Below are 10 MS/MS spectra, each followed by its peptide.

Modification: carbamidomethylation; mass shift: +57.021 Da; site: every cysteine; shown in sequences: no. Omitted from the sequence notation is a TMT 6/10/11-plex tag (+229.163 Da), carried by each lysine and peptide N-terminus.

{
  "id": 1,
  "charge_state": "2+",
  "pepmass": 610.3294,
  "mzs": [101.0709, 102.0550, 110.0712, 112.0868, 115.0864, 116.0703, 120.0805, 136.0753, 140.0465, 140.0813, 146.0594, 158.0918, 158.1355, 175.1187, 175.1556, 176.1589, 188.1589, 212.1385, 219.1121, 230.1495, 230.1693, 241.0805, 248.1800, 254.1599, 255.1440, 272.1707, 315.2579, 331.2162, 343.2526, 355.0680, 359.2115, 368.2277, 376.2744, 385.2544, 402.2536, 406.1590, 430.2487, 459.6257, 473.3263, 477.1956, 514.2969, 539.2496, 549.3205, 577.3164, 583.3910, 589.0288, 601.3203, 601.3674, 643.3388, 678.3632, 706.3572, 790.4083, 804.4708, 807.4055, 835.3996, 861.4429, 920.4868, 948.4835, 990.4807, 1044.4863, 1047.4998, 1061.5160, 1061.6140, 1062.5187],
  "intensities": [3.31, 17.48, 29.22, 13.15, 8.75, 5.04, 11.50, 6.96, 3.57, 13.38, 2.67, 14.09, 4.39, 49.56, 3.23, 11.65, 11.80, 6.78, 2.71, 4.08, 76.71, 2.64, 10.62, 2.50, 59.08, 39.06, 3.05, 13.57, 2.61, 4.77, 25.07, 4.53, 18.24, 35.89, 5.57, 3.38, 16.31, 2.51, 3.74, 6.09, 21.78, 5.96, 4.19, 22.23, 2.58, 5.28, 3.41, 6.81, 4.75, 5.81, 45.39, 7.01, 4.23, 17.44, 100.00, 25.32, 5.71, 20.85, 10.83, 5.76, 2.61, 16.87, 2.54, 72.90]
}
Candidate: EAFEEIPR
Reliability: 0.99
Observed mass: 1218.644 Da
Interpreted peaks:
| m/z | ion |
|---|---|
| 102.0550 | immonium E |
| 112.0868 | immonium R-NH3 |
| 120.0805 | immonium F |
| 158.0918 | y1-NH3+ |
| 175.1187 | y1+ |
| 219.1121 | internal AF |
| 230.1693 | cleaved tag |
| 254.1599 | y2-H2O+ |
| 255.1440 | y2-NH3+ |
| 272.1707 | y2+ |
| 331.2162 | a1+ |
| 359.2115 | b1+ |
| 368.2277 | y3-NH3+ |
| 385.2544 | y3+ |
| 402.2536 | a2+ |
| 406.1590 | internal FEE |
| 430.2487 | b2+ |
| 477.1956 | internal AFEE |
| 514.2969 | y4+ |
| 549.3205 | a3+ |
| 577.3164 | b3+ |
| 601.3203 | p-H2O++ |
| 643.3388 | y5+ |
| 678.3632 | a4+ |
| 706.3572 | b4+ |
| 790.4083 | y6+ |
| 807.4055 | a5+ |
| 835.3996 | b5+ |
| 861.4429 | y7+ |
| 920.4868 | a6+ |
| 948.4835 | b6+ |

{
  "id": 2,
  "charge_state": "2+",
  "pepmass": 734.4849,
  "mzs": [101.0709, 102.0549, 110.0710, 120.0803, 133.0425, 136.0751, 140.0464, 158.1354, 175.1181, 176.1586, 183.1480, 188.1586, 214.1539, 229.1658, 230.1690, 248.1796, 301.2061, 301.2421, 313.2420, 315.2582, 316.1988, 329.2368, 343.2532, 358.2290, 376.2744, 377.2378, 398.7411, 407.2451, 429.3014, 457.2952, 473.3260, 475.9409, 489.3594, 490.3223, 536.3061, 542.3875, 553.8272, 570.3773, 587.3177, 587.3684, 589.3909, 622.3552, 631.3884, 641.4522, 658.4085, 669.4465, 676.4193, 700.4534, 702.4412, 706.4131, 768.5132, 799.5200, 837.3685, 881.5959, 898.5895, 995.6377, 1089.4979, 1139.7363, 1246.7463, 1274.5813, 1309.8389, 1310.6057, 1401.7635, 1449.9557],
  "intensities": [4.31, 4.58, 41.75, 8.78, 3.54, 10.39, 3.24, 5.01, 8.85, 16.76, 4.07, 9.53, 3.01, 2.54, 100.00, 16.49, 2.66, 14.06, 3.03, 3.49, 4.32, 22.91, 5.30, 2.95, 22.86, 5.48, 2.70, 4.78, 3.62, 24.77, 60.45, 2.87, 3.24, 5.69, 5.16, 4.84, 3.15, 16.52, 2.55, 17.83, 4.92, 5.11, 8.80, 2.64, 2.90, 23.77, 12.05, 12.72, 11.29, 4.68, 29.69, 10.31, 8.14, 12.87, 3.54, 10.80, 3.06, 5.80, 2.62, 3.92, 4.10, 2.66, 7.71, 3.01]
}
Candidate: VQIVVINPK
Reliability: 0.99
Observed mass: 1466.955 Da
Interpreted peaks:
| m/z | ion |
|---|---|
| 101.0709 | immonium Q |
| 230.1690 | cleaved tag |
| 301.2421 | a1+ |
| 329.2368 | b1+ |
| 376.2744 | y1+ |
| 429.3014 | a2+ |
| 457.2952 | b2+ |
| 473.3260 | y2+ |
| 542.3875 | a3+ |
| 570.3773 | b3+ |
| 587.3684 | y3+ |
| 641.4522 | a4+ |
| 669.4465 | b4+ |
| 700.4534 | y4+ |
| 768.5132 | b5+ |
| 799.5200 | y5+ |
| 881.5959 | b6+ |
| 898.5895 | y6+ |
| 995.6377 | b7+ |
| 1139.7363 | y8+ |

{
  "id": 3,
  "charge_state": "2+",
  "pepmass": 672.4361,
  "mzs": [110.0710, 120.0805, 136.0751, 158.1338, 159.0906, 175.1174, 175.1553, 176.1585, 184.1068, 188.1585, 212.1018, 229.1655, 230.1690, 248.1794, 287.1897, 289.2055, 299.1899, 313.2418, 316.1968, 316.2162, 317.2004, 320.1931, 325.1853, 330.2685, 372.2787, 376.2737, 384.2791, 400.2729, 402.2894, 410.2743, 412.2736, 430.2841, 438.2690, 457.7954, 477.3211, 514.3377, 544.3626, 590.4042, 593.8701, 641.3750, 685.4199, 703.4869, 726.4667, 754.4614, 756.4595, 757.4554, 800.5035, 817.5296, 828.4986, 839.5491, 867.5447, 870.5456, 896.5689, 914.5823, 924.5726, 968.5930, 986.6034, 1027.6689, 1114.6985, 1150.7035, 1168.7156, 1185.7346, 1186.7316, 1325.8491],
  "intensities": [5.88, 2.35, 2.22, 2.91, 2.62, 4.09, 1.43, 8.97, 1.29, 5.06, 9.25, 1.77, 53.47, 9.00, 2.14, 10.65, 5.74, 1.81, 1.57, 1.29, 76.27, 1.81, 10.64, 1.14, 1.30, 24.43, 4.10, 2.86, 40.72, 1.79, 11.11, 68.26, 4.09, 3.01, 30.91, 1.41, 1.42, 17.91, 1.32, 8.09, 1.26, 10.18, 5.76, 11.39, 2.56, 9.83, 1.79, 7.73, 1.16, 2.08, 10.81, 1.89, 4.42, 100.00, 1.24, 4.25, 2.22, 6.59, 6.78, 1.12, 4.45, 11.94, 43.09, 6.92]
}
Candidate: SIPNLLTK
Reliability: 0.99
Observed mass: 1342.858 Da
Interpreted peaks:
| m/z | ion |
|---|---|
| 184.1068 | internal PN-CO |
| 212.1018 | internal PN |
| 230.1690 | cleaved tag |
| 289.2055 | a1+ |
| 317.2004 | b1+ |
| 325.1853 | internal IPN |
| 376.2737 | y1+ |
| 402.2894 | a2+ |
| 412.2736 | b2-H2O+ |
| 430.2841 | b2+ |
| 438.2690 | internal IPNL |
| 457.7954 | y6++ |
| 477.3211 | y2+ |
| 514.3377 | y7++ |
| 590.4042 | y3+ |
| 641.3750 | b4+ |
| 703.4869 | y4+ |
| 726.4667 | a5+ |
| 754.4614 | b5+ |
| 800.5035 | y5-NH3+ |
| 817.5296 | y5+ |
| 839.5491 | a6+ |
| 867.5447 | b6+ |
| 896.5689 | y6-H2O+ |
| 914.5823 | y6+ |
| 968.5930 | b7+ |
| 1027.6689 | y7+ |

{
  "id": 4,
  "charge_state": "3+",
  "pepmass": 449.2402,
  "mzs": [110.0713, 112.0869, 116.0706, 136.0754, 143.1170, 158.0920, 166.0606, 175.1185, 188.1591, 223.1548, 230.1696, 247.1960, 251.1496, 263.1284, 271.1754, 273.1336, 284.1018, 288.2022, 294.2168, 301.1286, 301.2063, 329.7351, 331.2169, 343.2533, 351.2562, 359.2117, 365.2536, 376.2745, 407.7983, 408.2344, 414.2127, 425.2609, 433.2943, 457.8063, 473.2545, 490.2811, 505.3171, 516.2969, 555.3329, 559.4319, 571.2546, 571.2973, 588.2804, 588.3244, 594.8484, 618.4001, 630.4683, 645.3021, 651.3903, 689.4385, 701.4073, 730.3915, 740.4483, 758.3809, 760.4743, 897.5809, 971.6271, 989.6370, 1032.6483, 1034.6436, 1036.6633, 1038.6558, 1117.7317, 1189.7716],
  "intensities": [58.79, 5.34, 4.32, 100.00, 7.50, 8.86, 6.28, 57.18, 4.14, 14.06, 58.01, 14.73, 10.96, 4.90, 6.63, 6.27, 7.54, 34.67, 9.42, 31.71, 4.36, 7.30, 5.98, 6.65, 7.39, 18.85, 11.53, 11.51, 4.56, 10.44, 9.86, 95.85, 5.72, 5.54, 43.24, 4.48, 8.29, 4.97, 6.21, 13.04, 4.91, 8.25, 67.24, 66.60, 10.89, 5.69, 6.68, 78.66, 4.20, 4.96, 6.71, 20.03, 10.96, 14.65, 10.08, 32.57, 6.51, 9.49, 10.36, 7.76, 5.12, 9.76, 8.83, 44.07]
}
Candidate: ENDGLYHIR
Reliability: 0.99
Observed mass: 1344.699 Da
Interpreted peaks:
| m/z | ion |
|---|---|
| 110.0713 | immonium H |
| 112.0869 | immonium R-NH3 |
| 136.0754 | immonium Y |
| 158.0920 | y1-NH3+ |
| 175.1185 | y1+ |
| 223.1548 | internal HI-CO |
| 230.1696 | cleaved tag |
| 251.1496 | internal HI |
| 271.1754 | y2-NH3+ |
| 273.1336 | internal YH-CO |
| 288.2022 | y2+ |
| 301.1286 | internal YH |
| 331.2169 | a1+ |
| 359.2117 | b1+ |
| 408.2344 | y3-NH3+ |
| 414.2127 | internal LYH |
| 425.2609 | y3+ |
| 473.2545 | b2+ |
| 571.2546 | b3-NH3+ |
| 571.2973 | y4-NH3+ |
| 588.2804 | b3+ |
| 588.3244 | y4+ |
| 645.3021 | b4+ |
| 701.4073 | y5+ |
| 730.3915 | a5+ |
| 758.3809 | b5+ |

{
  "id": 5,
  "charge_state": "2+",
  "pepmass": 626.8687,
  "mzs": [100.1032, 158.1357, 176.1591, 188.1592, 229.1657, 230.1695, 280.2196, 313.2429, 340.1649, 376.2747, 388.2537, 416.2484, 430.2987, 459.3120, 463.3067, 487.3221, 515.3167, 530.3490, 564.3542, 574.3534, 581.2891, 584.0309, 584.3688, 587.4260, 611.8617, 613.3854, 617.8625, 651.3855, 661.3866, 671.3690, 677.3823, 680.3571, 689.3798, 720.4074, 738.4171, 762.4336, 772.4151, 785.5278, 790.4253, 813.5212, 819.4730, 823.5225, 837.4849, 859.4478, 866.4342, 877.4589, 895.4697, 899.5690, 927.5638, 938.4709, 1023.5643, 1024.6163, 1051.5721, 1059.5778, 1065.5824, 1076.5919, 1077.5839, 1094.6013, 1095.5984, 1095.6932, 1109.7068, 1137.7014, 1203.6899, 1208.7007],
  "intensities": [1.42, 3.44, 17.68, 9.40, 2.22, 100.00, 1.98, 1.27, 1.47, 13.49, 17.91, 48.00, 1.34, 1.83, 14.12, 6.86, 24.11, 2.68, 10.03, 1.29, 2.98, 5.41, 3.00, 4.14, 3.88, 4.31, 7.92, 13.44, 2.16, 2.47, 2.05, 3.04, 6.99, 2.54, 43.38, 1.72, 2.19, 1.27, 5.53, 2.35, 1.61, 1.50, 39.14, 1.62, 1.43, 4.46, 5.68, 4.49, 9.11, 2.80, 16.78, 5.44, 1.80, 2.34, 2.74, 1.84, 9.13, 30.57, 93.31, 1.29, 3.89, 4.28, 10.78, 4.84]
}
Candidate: WVSSTSK
Reliability: 0.99
Observed mass: 1251.723 Da
Interpreted peaks:
| m/z | ion |
|---|---|
| 230.1695 | cleaved tag |
| 376.2747 | y1+ |
| 388.2537 | a1+ |
| 416.2484 | b1+ |
| 463.3067 | y2+ |
| 487.3221 | a2+ |
| 515.3167 | b2+ |
| 564.3542 | y3+ |
| 574.3534 | a3+ |
| 617.8625 | p-H2O++ |
| 651.3855 | y4+ |
| 661.3866 | a4+ |
| 671.3690 | b4-H2O+ |
| 689.3798 | b4+ |
| 720.4074 | y5-H2O+ |
| 738.4171 | y5+ |
| 762.4336 | a5+ |
| 772.4151 | b5-H2O+ |
| 790.4253 | b5+ |
| 819.4730 | y6-H2O+ |
| 837.4849 | y6+ |
| 859.4478 | b6-H2O+ |
| 877.4589 | b6+ |

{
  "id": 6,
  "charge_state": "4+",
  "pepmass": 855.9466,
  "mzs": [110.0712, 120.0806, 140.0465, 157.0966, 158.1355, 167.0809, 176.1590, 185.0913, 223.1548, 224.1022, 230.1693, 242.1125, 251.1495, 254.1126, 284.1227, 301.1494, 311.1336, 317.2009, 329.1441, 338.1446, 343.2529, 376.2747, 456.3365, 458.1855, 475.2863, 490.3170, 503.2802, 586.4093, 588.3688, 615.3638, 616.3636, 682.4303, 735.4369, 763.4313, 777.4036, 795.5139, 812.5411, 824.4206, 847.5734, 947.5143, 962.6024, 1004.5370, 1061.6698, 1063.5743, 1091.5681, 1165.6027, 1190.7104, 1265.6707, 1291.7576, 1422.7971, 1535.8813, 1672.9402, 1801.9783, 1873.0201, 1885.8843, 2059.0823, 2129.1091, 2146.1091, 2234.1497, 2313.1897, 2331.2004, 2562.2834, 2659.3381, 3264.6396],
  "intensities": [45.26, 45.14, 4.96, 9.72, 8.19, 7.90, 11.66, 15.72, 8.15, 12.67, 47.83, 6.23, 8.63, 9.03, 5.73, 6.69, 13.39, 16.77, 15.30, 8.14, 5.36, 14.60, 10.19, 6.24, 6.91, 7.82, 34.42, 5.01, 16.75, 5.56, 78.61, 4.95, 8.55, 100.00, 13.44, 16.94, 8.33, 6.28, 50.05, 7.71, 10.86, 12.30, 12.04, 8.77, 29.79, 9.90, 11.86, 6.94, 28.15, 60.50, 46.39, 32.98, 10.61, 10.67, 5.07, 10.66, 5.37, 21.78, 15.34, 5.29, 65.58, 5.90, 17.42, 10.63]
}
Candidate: SWIFPSGSPSSGEAEHLMTEVDKNK
Reliability: 0.99
Observed mass: 3419.757 Da
Interpreted peaks:
| m/z | ion |
|---|---|
| 110.0712 | immonium H |
| 120.0806 | immonium F |
| 157.0966 | internal PS-CO |
| 167.0809 | internal PS-H2O |
| 185.0913 | internal PS |
| 223.1548 | internal HL-CO |
| 224.1022 | internal PSG-H2O |
| 230.1693 | cleaved tag |
| 242.1125 | internal PSG |
| 251.1495 | internal HL |
| 317.2009 | b1+ |
| 329.1441 | internal PSGS |
| 338.1446 | internal AEH |
| 376.2747 | y1+ |
| 458.1855 | internal PSSGE |
| 475.2863 | a2+ |
| 490.3170 | y2+ |
| 503.2802 | b2+ |
| 588.3688 | a3+ |
| 616.3636 | b3+ |
| 735.4369 | a4+ |
| 763.4313 | b4+ |
| 777.4036 | y17+++ |
| 847.5734 | y3+ |
| 947.5143 | b6+ |
| 962.6024 | y4+ |
| 1004.5370 | b7+ |
| 1061.6698 | y5+ |
| 1063.5743 | a8+ |
| 1091.5681 | b8+ |
| 1165.6027 | y17++ |
| 1190.7104 | y6+ |
| 1291.7576 | y7+ |
| 1422.7971 | y8+ |
| 1535.8813 | y9+ |
| 1672.9402 | y10+ |
| 1801.9783 | y11+ |
| 1873.0201 | y12+ |
| 1885.8843 | b16+ |
| 2059.0823 | y14+ |
| 2146.1091 | y15+ |
| 2313.1897 | y17-NH3+ |

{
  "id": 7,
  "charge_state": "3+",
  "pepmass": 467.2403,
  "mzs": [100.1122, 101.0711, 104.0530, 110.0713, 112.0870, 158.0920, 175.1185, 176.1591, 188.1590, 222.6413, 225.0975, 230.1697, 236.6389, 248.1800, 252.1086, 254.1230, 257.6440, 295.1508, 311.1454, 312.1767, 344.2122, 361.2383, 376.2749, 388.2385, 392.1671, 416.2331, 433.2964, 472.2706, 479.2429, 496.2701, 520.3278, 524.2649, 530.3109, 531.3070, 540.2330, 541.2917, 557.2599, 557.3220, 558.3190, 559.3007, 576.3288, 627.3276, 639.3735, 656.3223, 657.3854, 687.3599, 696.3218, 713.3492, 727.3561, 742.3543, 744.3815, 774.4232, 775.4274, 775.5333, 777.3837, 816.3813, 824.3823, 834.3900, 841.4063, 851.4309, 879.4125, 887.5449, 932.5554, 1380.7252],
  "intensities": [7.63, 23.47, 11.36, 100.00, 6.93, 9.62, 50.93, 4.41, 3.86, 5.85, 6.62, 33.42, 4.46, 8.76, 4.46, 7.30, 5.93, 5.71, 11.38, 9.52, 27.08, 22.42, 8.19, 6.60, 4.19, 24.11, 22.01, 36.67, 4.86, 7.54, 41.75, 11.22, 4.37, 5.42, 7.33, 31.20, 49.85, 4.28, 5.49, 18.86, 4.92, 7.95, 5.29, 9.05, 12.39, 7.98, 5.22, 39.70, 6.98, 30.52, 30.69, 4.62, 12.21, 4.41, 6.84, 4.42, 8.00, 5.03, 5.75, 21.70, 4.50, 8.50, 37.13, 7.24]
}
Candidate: NQSQGVMNHR
Reliability: 0.99
Observed mass: 1398.699 Da
Interpreted peaks:
| m/z | ion |
|---|---|
| 101.0711 | immonium Q |
| 104.0530 | immonium M |
| 110.0713 | immonium H |
| 112.0870 | immonium R-NH3 |
| 158.0920 | y1-NH3+ |
| 175.1185 | y1+ |
| 230.1697 | cleaved tag |
| 252.1086 | internal NH |
| 295.1508 | y2-NH3+ |
| 312.1767 | y2+ |
| 344.2122 | b1+ |
| 472.2706 | b2+ |
| 531.3070 | a3+ |
| 540.2330 | y4-NH3+ |
| 541.2917 | b3-H2O+ |
| 557.2599 | y4+ |
| 559.3007 | b3+ |
| 656.3223 | y5+ |
| 687.3599 | b4+ |
| 696.3218 | y6-NH3+ |
| 713.3492 | y6+ |
| 727.3561 | b5-NH3+ |
| 744.3815 | b5+ |
| 824.3823 | y7-NH3+ |
| 841.4063 | y7+ |

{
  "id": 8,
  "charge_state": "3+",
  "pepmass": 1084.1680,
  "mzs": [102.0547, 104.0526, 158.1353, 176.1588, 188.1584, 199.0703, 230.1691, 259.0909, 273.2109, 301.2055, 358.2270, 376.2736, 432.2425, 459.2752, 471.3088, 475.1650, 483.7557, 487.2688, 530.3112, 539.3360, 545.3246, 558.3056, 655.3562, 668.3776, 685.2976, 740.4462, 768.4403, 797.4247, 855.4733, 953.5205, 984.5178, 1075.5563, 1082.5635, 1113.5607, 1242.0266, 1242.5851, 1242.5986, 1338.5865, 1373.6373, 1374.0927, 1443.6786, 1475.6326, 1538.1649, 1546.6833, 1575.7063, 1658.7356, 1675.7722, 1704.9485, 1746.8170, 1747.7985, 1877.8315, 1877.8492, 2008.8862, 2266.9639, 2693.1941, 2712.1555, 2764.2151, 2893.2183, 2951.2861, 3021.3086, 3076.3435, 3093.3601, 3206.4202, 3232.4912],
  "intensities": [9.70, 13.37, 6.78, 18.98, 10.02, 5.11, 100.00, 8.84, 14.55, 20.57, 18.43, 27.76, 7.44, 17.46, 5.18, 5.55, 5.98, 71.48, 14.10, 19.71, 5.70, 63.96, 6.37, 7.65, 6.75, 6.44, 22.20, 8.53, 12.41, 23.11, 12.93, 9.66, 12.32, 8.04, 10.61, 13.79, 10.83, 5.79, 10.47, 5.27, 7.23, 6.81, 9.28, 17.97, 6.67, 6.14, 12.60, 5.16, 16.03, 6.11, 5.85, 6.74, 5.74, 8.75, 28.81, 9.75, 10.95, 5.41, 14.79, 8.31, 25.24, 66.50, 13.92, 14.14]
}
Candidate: AGEAPLSEEEMMATMTMEEREEYK
Reliability: 0.99
Observed mass: 3249.482 Da
Interpreted peaks:
| m/z | ion |
|---|---|
| 102.0547 | immonium E |
| 104.0526 | immonium M |
| 230.1691 | cleaved tag |
| 259.0909 | internal EE |
| 273.2109 | a1+ |
| 301.2055 | b1+ |
| 358.2270 | b2+ |
| 376.2736 | y1+ |
| 459.2752 | a3+ |
| 475.1650 | internal SEEE |
| 487.2688 | b3+ |
| 530.3112 | a4+ |
| 539.3360 | y2+ |
| 558.3056 | b4+ |
| 655.3562 | b5+ |
| 668.3776 | y3+ |
| 685.2976 | internal PLSEEE |
| 740.4462 | a6+ |
| 768.4403 | b6+ |
| 797.4247 | y4+ |
| 855.4733 | b7+ |
| 953.5205 | y5+ |
| 984.5178 | b8+ |
| 1082.5635 | y6+ |
| 1113.5607 | b9+ |
| 1242.0266 | y18++ |
| 1242.5986 | b10+ |
| 1338.5865 | y20-NH3++ |
| 1373.6373 | b11+ |
| 1374.0927 | y21-NH3++ |
| 1443.6786 | y9+ |
| 1475.6326 | y23++ |
| 1575.7063 | b13+ |
| 1658.7356 | b14-H2O+ |
| 1675.7722 | y11+ |
| 1746.8170 | y12+ |
| 1877.8492 | y13+ |
| 2008.8862 | y14+ |
| 2266.9639 | y16+ |
| 2693.1941 | y20+ |
| 2712.1555 | b22+ |
| 2764.2151 | y21+ |

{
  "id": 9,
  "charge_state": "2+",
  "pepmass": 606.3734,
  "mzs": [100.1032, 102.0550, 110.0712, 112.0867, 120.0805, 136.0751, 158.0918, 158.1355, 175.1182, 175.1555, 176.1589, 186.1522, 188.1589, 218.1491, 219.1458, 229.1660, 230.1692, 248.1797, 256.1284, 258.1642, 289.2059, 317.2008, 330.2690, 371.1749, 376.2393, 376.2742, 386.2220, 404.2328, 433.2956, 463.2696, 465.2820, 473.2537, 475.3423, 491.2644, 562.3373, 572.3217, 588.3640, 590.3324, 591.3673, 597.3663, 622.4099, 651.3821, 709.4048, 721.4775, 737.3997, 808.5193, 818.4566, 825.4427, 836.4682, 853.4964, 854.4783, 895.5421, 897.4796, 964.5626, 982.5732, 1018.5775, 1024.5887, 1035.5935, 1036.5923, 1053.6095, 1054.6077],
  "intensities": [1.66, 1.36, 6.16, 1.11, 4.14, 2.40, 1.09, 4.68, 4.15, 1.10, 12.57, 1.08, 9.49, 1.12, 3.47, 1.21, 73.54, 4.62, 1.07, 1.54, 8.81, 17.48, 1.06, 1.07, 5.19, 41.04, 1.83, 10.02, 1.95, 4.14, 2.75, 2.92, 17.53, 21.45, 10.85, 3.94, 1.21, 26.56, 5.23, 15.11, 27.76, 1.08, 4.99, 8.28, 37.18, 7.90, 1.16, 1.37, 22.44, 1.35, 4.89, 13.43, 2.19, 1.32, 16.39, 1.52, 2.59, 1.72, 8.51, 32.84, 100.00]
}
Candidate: SSSVFVK
Reliability: 0.99
Observed mass: 1210.732 Da
Interpreted peaks:
| m/z | ion |
|---|---|
| 120.0805 | immonium F |
| 230.1692 | cleaved tag |
| 289.2059 | a1+ |
| 317.2008 | b1+ |
| 376.2393 | a2+ |
| 376.2742 | y1+ |
| 386.2220 | b2-H2O+ |
| 404.2328 | b2+ |
| 463.2696 | a3+ |
| 473.2537 | b3-H2O+ |
| 475.3423 | y2+ |
| 491.2644 | b3+ |
| 562.3373 | a4+ |
| 572.3217 | b4-H2O+ |
| 590.3324 | b4+ |
| 597.3663 | p-H2O++ |
| 622.4099 | y3+ |
| 709.4048 | a5+ |
| 721.4775 | y4+ |
| 737.3997 | b5+ |
| 818.4566 | b6-H2O+ |
| 836.4682 | b6+ |
| 895.5421 | y6+ |

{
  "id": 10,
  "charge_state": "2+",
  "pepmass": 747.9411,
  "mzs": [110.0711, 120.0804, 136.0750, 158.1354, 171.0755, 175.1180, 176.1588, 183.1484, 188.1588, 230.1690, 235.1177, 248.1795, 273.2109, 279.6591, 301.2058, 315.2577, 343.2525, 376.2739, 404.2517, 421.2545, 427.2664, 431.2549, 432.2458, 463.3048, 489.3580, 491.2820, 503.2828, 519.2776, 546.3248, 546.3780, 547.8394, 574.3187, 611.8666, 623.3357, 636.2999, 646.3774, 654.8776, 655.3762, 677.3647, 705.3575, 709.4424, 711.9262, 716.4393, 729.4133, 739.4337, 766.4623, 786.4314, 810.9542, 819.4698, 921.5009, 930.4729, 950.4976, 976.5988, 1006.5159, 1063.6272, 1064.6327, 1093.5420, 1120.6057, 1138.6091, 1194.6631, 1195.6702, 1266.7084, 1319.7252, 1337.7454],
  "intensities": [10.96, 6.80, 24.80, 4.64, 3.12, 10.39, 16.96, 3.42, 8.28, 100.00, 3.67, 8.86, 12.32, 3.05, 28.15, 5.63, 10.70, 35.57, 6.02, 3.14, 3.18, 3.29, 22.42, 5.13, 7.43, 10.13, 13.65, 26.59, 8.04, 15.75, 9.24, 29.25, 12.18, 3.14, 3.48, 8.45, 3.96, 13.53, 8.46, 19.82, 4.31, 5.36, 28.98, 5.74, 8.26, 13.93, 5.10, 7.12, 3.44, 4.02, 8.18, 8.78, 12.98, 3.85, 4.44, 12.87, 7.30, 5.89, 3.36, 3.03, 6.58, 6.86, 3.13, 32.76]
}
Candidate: AMSPIGYGLK
Reliability: 0.99
Observed mass: 1493.868 Da
Interpreted peaks:
| m/z | ion |
|---|---|
| 136.0750 | immonium Y |
| 230.1690 | cleaved tag |
| 273.2109 | a1+ |
| 301.2058 | b1+ |
| 376.2739 | y1+ |
| 404.2517 | a2+ |
| 432.2458 | b2+ |
| 489.3580 | y2+ |
| 491.2820 | a3+ |
| 519.2776 | b3+ |
| 546.3780 | y3+ |
| 709.4424 | y4+ |
| 729.4133 | b5+ |
| 766.4623 | y5+ |
| 786.4314 | b6+ |
| 976.5988 | y7+ |
| 1006.5159 | b8+ |
| 1063.6272 | y8+ |
| 1194.6631 | y9+ |

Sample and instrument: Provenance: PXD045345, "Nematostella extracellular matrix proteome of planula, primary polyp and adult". Biological source: Nematostella vectensis. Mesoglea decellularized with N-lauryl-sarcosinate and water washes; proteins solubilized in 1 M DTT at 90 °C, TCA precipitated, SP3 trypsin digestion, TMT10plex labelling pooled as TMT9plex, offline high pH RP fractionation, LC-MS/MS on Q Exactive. Digestion protease: trypsin. Spectrometer: Q Exactive.